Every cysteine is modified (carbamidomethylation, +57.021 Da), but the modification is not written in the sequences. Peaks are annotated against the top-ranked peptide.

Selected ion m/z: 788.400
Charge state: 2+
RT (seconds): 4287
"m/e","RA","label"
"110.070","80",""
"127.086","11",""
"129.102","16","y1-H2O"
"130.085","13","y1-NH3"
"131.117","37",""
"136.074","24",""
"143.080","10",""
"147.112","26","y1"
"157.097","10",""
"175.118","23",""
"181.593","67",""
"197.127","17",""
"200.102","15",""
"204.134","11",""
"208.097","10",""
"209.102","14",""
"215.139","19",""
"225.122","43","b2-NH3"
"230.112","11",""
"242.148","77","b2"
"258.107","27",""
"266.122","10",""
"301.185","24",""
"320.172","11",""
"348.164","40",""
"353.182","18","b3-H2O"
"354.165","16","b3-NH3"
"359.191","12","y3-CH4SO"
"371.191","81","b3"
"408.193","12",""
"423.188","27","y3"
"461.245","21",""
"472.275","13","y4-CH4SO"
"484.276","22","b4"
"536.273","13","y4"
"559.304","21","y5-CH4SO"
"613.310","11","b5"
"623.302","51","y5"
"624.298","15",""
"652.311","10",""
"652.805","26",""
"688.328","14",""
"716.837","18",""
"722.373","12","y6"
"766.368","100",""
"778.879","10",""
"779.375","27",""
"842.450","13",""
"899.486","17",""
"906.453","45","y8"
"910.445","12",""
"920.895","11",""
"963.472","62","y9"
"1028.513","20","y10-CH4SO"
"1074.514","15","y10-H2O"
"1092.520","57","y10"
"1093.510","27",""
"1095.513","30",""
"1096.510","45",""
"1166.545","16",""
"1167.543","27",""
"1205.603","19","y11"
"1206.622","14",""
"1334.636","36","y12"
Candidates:
1) LQEIEGPSVSIM(ox)EK - 99%
Modified residues: oxidation on M12
Chemical formula: C67H114N16O25S
Protein: Collagen alpha-1(XIV) chain (COL14A1, Q05707)
Location: 991-1004
Neutral mass: 1574.785 Da
Residues the ladder does not order: L1-Q2, P7-S8, M12-E13

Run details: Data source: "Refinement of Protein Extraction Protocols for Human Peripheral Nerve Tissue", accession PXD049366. Sample species: Homo sapiens. Sample details: material: sural nerve tissue, fresh frozen; extract: RIPA buffer then 8 M urea, Bullet Blender; dose: 4700 µg tissue. Enzyme used for proteolysis: trypsin. Spectra were recorded on Orbitrap Eclipse using HCD fragmentation.